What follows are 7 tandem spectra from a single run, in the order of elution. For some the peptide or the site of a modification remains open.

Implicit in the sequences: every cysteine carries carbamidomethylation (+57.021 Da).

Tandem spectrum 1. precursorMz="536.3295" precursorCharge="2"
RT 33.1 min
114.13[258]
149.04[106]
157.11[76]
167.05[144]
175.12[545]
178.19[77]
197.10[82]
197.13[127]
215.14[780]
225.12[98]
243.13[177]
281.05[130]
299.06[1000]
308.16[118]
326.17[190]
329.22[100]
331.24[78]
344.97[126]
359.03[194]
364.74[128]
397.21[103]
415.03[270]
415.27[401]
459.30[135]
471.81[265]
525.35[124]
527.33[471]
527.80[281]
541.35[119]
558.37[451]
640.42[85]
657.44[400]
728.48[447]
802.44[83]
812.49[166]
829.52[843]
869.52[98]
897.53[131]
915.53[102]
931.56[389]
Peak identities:
157.11: y1-H2O
175.12: y1
215.14: a2
225.12: b2-H2O
243.13: b2
326.17: b3-H2O
329.22: y5++
331.24: y2
364.74: y6++
397.21: b4-H2O
415.27: y7++
459.30: y3
471.81: y8++
527.33: precursor-H2O++
541.35: y4-NH3
558.37: y4
640.42: y5-NH3
657.44: y5
728.48: y6
829.52: y7
First choice: ELTAVVQK[Dimethyl]R [very likely, 90%]

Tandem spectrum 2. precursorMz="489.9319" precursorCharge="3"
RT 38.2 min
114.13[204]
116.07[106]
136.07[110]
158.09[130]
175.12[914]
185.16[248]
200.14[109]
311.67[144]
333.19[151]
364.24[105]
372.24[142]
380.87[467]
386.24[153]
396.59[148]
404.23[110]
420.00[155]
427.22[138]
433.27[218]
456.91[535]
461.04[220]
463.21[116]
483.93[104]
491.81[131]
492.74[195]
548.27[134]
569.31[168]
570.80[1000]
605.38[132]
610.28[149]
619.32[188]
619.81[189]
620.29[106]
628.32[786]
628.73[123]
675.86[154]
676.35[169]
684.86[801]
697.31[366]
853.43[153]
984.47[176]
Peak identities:
158.09: y1-NH3
175.12: y1
185.16: a2
380.87: y8+++
386.24: b6++
427.22: y6++
456.91: y10+++
463.21: y3
483.93: precursor-H2O+++
492.74: y7++
570.80: y8++
610.28: y4
619.32: y9-H2O++
619.81: y9-NH3++
628.32: y9++
675.86: y10-H2O++
676.35: y10-NH3++
684.86: y10++
697.31: y5
853.43: y6
984.47: y7
First choice: VLDK[Dimethyl]MK[Dimethyl]SFCQR [very likely, 90%]

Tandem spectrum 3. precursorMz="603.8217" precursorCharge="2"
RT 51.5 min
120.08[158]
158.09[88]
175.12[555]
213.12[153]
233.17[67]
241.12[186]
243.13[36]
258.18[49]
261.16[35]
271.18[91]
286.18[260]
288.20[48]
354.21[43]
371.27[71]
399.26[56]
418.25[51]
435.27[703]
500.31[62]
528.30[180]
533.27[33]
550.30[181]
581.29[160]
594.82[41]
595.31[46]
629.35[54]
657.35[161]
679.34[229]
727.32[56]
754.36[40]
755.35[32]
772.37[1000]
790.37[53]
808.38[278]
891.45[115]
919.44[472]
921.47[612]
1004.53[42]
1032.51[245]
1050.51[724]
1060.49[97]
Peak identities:
120.08: Imm-F
158.09: y1-NH3
175.12: y1
233.17: FI-CO internal
243.13: EL internal
258.18: a2
261.16: FI internal
271.18: y2-NH3
286.18: b2
288.20: y2
371.27: a3
399.26: b3
418.25: y3-NH3
435.27: y3
500.31: a4
528.30: b4
533.27: y4-NH3
550.30: y4
594.82: precursor-H2O++
595.31: precursor-NH3++
629.35: a5
657.35: b5
679.34: y5
754.36: b6-H2O
755.35: b6-NH3
772.37: b6
790.37: y6-H2O
808.38: y6
891.45: a7
919.44: b7
921.47: y7
1050.51: y8
First choice: [Dimethyl]-KELEEDFIR [very likely, 90%]

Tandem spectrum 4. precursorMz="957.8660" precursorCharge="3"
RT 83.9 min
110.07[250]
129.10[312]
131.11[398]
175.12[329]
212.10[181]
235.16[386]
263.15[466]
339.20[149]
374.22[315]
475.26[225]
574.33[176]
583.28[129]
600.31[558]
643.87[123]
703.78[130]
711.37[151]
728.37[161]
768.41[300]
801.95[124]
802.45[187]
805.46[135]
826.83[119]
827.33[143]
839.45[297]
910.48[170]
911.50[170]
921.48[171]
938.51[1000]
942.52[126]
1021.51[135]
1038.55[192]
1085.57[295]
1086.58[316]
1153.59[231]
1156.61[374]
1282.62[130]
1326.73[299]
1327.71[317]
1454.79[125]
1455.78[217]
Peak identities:
110.07: Imm-H
175.12: y1
235.16: a2
263.15: b2
339.20: PLQ internal
374.22: y3
583.28: y5-NH3
600.31: y5
643.87: b11-H2O++
728.37: y6
801.95: b14++
802.45: b14++ M+1
921.48: y8-NH3
938.51: y8
1085.57: y9
1086.58: y9 M+1
1156.61: y10
1326.73: y12
1454.79: y13
1455.78: y13 M+1
First choice: [Dimethyl:2H(4)]-TEISVESK[Dimethyl:2H(4)]HQTLQGLAFPLQPEAQR [toss-up, 40%]; else another sequence or form [toss-up, 60%]

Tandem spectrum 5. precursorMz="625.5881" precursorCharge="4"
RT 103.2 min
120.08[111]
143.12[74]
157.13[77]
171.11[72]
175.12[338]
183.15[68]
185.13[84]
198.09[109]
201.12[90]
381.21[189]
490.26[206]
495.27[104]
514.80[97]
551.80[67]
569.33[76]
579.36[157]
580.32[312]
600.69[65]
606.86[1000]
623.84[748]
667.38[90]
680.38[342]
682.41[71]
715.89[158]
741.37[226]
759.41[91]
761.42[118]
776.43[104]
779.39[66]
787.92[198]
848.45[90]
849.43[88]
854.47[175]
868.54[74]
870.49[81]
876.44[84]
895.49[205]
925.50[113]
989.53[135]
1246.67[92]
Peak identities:
143.12: GI-CO internal
157.13: LA-CO internal
171.11: GI internal
175.12: y1
185.13: LA internal
201.12: LS internal
381.21: y6++
490.26: y4
495.27: y8++
580.32: y10++
623.84: y11++
680.38: y12++
715.89: y13++
741.37: b7
759.41: y14++
761.42: y6
776.43: y22+++
787.92: y15++
854.47: b8
876.44: y7
925.50: b9
989.53: y8
1246.67: y11
First choice: GDSPK[Dimethyl]IDLAGSALSGILDK[Dimethyl]DLSDR [likely, 80%]; else another sequence or form [long shot, 20%]

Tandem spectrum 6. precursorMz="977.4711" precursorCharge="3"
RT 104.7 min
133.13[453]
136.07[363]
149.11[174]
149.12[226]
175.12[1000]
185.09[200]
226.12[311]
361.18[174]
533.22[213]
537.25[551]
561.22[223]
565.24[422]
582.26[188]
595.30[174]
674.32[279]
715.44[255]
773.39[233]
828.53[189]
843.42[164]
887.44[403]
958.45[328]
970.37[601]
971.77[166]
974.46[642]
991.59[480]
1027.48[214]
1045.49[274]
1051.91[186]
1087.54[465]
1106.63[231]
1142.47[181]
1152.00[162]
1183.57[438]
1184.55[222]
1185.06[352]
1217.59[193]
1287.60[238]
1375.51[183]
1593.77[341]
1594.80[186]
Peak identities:
175.12: y1
361.18: y3
674.32: y6
773.39: y7
843.42: b7
887.44: y8
958.45: b8
974.46: y9
1027.48: b9-H2O
1045.49: b9
1087.54: y10
1287.60: b11
First choice: APK[Dimethyl]INCMDSLEAIDQELSNVNAQADR [long shot, 35%]; else another sequence or form [likely, 65%]

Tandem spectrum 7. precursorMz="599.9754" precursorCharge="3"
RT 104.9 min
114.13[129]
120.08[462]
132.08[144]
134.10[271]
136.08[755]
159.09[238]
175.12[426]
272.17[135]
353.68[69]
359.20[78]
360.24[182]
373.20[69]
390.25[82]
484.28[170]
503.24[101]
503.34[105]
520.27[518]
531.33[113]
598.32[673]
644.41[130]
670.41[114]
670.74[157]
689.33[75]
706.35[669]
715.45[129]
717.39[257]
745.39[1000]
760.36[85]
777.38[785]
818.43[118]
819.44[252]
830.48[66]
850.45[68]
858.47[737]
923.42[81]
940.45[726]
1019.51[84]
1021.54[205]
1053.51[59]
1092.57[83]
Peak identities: no ion series assigned
First choice: no peptide assigned

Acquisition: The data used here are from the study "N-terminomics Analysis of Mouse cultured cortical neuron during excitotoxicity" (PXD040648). The biological material was derived from Mus musculus. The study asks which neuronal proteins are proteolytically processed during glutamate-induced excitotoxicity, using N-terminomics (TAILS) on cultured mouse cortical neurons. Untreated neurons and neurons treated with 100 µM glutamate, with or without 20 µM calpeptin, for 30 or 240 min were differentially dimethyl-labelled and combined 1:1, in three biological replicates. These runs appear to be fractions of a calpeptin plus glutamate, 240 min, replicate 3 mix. Sample conditions: strain: C57BL/6; material: primary cortical neurons (embryonic, 7 days in vitro); medium: neurobasal medium with B27; extract: N-terminal peptide enrichment (TAILS); fraction: fraction 2. Cleaved with trypsin. Acquired on LTQ Orbitrap with HCD.